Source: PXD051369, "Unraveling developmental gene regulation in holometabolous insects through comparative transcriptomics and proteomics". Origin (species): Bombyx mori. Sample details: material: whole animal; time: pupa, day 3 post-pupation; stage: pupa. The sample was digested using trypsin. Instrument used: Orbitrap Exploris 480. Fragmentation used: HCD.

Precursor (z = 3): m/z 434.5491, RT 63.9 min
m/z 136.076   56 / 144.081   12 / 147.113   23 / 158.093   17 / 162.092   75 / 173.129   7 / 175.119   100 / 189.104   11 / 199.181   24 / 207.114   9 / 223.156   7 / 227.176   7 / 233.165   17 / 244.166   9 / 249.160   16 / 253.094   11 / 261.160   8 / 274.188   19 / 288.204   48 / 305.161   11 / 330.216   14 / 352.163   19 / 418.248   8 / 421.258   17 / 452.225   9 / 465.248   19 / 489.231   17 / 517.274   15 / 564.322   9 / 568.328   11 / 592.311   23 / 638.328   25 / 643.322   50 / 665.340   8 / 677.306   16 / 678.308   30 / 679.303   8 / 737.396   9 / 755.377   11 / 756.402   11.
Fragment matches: {"y1": 175.119, "y2": 274.188, "y1-17": 158.093, "b5": 489.231, "y3": 421.258, "y4": 568.328, "y5-17": 665.340}
Sequence: KASSDMNFFVR [secure, 99%]
Modifications: none
Chemical formula: C57H88N16O17S
Intensity explained: 23%
Cleavages seen: 5 of 10
Protein: Uncharacterized protein (A0A8R2AQY1)
Position in protein: 488-498
Observed mass: 1300.625 Da
Stretches of unproven order: K1-D5, M6-N7
Likely interfering peptide: HDVIVVSVNYR/3 at m/z 434.24, with b2 253.094, b3 352.163, y3 452.225, b4 465.248, y5 638.328, y6 737.396